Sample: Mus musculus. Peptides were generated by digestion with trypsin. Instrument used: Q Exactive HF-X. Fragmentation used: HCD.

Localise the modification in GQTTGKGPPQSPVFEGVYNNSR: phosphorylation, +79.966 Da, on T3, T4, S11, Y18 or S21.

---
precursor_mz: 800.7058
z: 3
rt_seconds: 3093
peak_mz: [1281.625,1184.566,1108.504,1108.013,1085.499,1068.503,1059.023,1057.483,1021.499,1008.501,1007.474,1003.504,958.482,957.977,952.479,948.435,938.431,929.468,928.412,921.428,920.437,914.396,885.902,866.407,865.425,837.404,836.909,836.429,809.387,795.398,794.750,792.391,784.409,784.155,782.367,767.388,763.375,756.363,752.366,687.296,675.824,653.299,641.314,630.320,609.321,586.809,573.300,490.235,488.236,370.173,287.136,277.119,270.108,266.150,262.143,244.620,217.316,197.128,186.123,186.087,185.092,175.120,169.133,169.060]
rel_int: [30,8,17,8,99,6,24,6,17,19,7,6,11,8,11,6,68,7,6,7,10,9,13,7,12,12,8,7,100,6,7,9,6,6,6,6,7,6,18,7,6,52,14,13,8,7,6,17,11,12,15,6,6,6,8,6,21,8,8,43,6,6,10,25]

S11 fits b7 at 630.320, y15^2 at 885.902 and b10 at 952.479; the alternative, T4, fails to. What is seen for y7 at 809.387, y8 at 938.431 and y9 at 1085.499 fits S11 and does not fit Y18. Localization to S11 is in line with b3 at 287.136, b7 at 630.320 and y15^2 at 885.902; localization to T3 is not. The site is S11, that is, GQTTGKGPPQS(ph)PVFEGVYNNSR.

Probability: 99%
Assignments:
169.060: b2-NH3
169.133: internal PV-CO
175.120: y1
186.087: b2
186.123: internal GK
197.128: internal PV
270.108: b3-NH3
277.119: internal FE
287.136: b3
370.173: b4-H2O
490.235: y4
573.300: b6
609.321: b13-H3PO4^2
630.320: b7
641.314: y11^2
653.299: y5
675.824: y12-H3PO4^2
752.366: y6
809.387: y7
836.909: y15-H3PO4^2
837.404: y15-H3PO4^2 M+1
865.425: y16-H3PO4^2
885.902: y15^2
914.396: y16^2
929.468: y17-H3PO4^2
938.431: y8
952.479: b10
957.977: y18-H3PO4^2
958.482: y18-H3PO4^2 M+1
1008.501: y19-H3PO4^2
1021.499: b11-H3PO4
1057.483: y19^2
1059.023: y20-H3PO4^2
1085.499: y9
1108.013: y20^2
1184.566: y10
1281.625: y11